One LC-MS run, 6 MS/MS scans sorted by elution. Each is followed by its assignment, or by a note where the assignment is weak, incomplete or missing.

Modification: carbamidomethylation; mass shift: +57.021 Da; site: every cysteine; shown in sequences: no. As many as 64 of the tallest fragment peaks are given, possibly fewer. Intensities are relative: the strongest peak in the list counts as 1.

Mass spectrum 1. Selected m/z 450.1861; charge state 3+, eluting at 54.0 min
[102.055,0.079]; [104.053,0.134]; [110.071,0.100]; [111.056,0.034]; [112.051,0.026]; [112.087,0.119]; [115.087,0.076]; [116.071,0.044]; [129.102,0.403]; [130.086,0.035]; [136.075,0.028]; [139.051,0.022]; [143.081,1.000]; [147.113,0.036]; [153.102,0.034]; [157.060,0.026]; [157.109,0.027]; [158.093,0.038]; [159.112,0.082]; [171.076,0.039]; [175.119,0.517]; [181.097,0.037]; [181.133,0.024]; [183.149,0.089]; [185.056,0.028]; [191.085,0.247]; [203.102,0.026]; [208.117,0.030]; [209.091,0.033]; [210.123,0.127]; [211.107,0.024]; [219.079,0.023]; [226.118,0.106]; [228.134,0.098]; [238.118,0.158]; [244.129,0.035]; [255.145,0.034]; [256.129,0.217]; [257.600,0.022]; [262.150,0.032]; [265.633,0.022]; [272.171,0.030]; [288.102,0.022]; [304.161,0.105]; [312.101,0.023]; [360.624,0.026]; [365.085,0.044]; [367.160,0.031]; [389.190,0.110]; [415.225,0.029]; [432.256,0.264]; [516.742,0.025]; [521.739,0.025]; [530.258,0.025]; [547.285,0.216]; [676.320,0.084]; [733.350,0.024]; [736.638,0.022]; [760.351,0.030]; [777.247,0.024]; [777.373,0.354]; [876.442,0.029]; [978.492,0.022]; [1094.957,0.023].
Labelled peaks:
175.12 y1 +R
304.16 y2 +E
432.26 y3 +K
547.29 y4 +D
676.32 y5 +E
777.37 y6 +T
389.19 y6^2
876.44 y7 +V
219.08 b2 +SM
157.11 y1-18
158.09 y1-17
415.23 y3-17
208.12 y3-17^2
530.26 y4-17
265.63 y4-17^2
760.35 y6-17
288.10 b3-98
191.09 a2
102.06 imm E
104.05 imm M
112.09 imm R-17
Best hit: SMS[Phospho]SVTEDKER (confidence 90%)
Intensity explained: 42%
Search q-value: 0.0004
Protein match: Krev interaction trapped protein 1 (KRIT1, O00522)

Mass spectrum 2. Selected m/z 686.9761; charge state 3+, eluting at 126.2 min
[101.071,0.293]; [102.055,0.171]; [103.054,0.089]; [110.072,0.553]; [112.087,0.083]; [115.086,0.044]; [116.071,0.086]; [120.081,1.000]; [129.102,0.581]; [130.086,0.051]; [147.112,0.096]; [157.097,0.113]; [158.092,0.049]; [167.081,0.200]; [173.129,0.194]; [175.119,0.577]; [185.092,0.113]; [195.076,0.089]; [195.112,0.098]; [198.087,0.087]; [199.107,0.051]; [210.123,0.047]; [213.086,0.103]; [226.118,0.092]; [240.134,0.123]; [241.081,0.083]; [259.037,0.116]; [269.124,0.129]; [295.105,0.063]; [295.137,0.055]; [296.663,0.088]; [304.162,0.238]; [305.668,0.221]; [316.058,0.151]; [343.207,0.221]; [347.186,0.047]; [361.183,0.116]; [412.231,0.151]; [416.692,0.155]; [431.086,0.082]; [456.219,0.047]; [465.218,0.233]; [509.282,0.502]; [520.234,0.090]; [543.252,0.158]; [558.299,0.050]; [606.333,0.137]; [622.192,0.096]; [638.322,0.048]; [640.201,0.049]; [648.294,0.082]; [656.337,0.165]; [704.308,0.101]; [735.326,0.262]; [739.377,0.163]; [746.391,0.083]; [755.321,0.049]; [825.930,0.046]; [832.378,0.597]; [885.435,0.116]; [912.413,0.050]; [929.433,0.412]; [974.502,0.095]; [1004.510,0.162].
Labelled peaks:
175.12 y1 +R
304.16 y2 +E
520.23 y4 +SE
648.29 y5 +Q
735.33 y6 +S
832.38 y7 +P
416.69 y7^2
929.43 y8 +P
465.22 y8^2
158.09 y1-17
912.41 y8-17
269.12 b2-17
456.22 b4-18
543.25 b5-98
656.34 b6-98
885.44 b8-98
102.06 a1
157.10 int PS-28
167.08 int PS-18
185.09 int PS
195.11 int PP
101.07 imm Q
112.09 imm R-17
120.08 imm F
Best hit: ERTSS[Phospho]LTQFPPSQSEER (confidence 40%); or ERTSSLT[Phospho]QFPPSQSEER (confidence 25%); or ERTS[Phospho]SLTQFPPSQSEER (confidence 25%); or ERT[Phospho]SSLTQFPPSQSEER (confidence 10%)
Protein match: Ran-binding protein 3 (RANBP3, Q9H6Z4)

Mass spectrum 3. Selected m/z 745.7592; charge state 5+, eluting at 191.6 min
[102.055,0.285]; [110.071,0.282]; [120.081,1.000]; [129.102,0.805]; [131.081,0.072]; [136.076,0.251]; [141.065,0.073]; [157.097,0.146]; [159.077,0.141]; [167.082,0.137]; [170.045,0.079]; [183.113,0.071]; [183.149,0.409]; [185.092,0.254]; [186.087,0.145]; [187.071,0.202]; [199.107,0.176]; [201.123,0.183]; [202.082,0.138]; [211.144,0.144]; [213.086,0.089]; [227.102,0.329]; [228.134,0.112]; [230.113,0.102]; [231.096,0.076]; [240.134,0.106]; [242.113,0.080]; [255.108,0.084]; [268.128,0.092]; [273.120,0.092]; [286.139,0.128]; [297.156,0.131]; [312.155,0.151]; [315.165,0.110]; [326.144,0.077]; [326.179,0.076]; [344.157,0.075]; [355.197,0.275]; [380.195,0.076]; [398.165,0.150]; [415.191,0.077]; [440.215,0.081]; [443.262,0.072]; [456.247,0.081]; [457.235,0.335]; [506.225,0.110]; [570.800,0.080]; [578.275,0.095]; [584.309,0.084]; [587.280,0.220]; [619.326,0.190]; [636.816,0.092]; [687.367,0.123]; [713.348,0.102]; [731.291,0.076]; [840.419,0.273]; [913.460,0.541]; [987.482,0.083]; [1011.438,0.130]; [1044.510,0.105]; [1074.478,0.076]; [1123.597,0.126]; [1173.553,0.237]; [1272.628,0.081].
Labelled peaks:
1011.44 y8
506.23 y8^2
157.10 b2 +VG
315.17 b4 +GT
443.26 b5 +K
840.42 b10
987.48 b11 +F
1044.51 b12 +G
1173.55 b13 +E
587.28 b13^2
1272.63 b14 +V
636.82 b14^2
201.12 y2-98
687.37 y6-98
913.46 y8-98
457.24 y8-98^2
1123.60 y10-98
297.16 b4-18
326.18 b8-17^2
578.28 b13-18^2
129.10 a2
131.08 int GT-28
141.07 int GT-18
159.08 int GT
183.15 int PL-28
186.09 int AN
187.07 int GE
199.11 int EP-28
202.08 int NS
211.14 int PL
213.09 int TE-18
227.10 int EP
228.13 int LN
230.11 int TQ
231.10 int TE
255.11 int NSA-18
268.13 int GEV-18
273.12 int NSA
286.14 int GEV
344.16 int NSAA
355.20 int PEK
398.17 int PAGGD
456.25 int EVLN
713.35 int PEKTQE
102.06 imm E
120.08 imm F
Best hit: VGGTKPAGGDFGEVLNSAANASATTTEPLPEKTQES[Phospho]L (confidence 80%); or VGGTKPAGGDFGEVLNSAANASATTTEPLPEKT[Phospho]QESL (confidence 10%)
Protein match: Tumor protein D52 (TPD52, P55327)

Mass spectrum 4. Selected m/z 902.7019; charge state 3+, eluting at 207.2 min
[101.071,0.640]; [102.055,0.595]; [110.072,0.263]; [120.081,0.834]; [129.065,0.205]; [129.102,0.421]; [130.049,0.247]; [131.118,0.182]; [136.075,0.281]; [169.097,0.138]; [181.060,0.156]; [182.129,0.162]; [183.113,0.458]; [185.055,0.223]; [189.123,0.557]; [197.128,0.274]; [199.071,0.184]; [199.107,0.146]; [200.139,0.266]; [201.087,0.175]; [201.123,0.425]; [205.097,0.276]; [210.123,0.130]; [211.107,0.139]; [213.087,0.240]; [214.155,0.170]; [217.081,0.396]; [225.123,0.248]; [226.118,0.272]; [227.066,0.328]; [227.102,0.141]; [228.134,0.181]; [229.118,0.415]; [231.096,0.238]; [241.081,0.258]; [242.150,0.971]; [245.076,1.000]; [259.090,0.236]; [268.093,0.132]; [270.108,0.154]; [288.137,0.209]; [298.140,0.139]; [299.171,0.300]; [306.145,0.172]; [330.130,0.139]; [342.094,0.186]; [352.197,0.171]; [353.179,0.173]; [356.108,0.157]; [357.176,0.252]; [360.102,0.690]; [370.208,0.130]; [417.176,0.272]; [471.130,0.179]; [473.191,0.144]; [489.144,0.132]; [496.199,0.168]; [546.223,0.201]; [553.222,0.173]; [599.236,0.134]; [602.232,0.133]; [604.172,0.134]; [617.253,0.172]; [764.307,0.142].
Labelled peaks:
189.12 y2 +VA
205.10 b2 +FG
306.15 b3 +T
764.31 b7
299.17 y3-18
288.14 b3-18
417.18 b4-18
546.22 b5-18
617.25 b6-18
101.07 imm Q
102.06 imm E
120.08 imm F
Best hit: FGTEEAEDGTS[Phospho]DLDEDEDLQIQVA (confidence 35%); or FGTEEAEDGT[Phospho]SDLDEDEDLQIQVA (confidence 20%)

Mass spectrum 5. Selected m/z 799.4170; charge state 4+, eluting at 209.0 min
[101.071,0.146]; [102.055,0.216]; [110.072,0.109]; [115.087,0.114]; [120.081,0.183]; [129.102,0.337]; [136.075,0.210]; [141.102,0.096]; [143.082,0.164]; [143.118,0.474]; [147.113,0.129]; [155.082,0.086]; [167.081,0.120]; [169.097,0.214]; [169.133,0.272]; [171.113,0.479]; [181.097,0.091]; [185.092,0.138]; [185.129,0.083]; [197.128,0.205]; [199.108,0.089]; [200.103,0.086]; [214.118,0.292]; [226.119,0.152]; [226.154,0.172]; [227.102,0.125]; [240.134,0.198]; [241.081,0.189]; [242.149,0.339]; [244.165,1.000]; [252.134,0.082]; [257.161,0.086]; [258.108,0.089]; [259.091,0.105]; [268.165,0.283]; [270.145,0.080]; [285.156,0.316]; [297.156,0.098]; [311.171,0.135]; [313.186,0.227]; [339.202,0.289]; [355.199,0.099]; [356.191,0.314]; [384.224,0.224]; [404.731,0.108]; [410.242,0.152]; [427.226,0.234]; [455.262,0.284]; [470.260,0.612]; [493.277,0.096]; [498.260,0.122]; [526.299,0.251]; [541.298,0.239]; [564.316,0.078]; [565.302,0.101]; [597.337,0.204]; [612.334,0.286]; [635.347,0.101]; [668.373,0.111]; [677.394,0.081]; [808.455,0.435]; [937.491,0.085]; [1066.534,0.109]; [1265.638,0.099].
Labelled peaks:
147.11 y1 +K
244.17 y2 +P
470.26 y4 +PE
541.30 y5 +A
612.33 y6 +A
808.46 y8 +PV
404.73 y8^2
937.49 y9 +E
1066.53 y10 +E
1265.64 y12 +AQ
171.11 b2 +AV
242.15 b3 +A
313.19 b4 +A
384.22 b5 +A
455.26 b6 +A
526.30 b7 +A
597.34 b8 +A
668.37 b9 +A
129.10 y1-18
226.15 y2-18
355.20 y3-18
143.12 a2
115.09 int AA-28
141.10 int PA-28
143.08 int AA
169.10 int PA
169.13 int PV-28
185.13 int AI
197.13 int PV
199.11 int EP-28
200.10 int AQ
214.12 int AAA
227.10 int EP
240.13 int PAA
241.08 int EE-18
258.11 int QE
259.09 int EE
268.17 int PVA
285.16 int AAAA
339.20 int PVAA
101.07 imm Q
102.06 imm E
Best hit: AVAAAAAAAVT[Phospho]PAAIAAATTTLAQEEPVAAPEPK (confidence 90%)
Intensity explained: 78%
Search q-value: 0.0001
Protein match: Serine/arginine repetitive matrix protein 1 (SRRM1, Q8IYB3)

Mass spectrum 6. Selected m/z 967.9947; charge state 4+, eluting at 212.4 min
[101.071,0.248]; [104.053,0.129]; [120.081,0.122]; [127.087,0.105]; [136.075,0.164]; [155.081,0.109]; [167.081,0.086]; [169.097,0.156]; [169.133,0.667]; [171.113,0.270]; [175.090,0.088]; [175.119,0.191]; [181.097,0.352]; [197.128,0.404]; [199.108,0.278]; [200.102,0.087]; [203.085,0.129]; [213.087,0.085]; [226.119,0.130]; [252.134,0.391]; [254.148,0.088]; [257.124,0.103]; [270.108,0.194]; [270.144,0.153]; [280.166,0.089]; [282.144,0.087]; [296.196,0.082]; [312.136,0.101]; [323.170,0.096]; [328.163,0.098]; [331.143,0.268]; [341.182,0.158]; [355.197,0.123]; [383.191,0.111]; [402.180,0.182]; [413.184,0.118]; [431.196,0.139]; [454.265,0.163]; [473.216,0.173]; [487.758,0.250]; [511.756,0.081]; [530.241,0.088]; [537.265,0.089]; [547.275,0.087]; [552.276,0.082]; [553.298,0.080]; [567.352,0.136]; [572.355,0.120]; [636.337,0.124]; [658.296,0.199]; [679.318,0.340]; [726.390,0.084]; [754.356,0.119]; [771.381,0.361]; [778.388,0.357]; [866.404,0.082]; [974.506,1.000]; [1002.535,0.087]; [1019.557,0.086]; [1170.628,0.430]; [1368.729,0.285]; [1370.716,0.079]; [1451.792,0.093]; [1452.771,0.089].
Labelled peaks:
175.12 y1 +R
679.32 y6
778.39 y7 +V
974.51 y9 +PV
487.76 y9^2
1170.63 y11 +PV
636.34 y12^2 +T
1368.73 y13 +P
203.09 b2 +AM
331.14 b3 +Q
402.18 b4 +A
473.22 b5 +A
530.24 b6 +G
658.30 b7 +Q
771.38 b8 +I
726.39 y14-18^2
1002.54 y20-18^2
754.36 b8-17
175.09 a2
169.10 int PA
169.13 int PV-28
171.11 int GL
181.10 int PT-18
197.13 int PV
199.11 int PT
200.10 int QA
213.09 int PD
257.12 int AGQ
270.11 int PDG
296.20 int VPV
328.16 int QAAG
383.19 int PDGL
431.20 int PTMT
553.30 int PDGLAV
101.07 imm Q
104.05 imm M
Best hit: AMQAAGQIPAT[Phospho]ALLPTMTPDGLAVTPTPVPVVGSQMTR (confidence 70%); or AMQAAGQIPATALLPTMTPDGLAVT[Phospho]PTPVPVVGSQMTR (confidence 15%)
Protein match: Splicing factor U2AF 65 kDa subunit (U2AF2, P26368)

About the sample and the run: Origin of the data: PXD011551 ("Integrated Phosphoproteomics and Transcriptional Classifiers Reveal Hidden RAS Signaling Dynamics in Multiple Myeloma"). Sample from Homo sapiens. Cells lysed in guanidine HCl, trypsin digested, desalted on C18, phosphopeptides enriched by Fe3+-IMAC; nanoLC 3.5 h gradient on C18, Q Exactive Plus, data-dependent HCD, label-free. Experimental condition: health: multiple myeloma; strain: MM.1S; extract: phosphopeptide enrichment (Fe3+-IMAC). For digestion, trypsin was used. Data were collected with HCD fragmentation on Q Exactive Plus.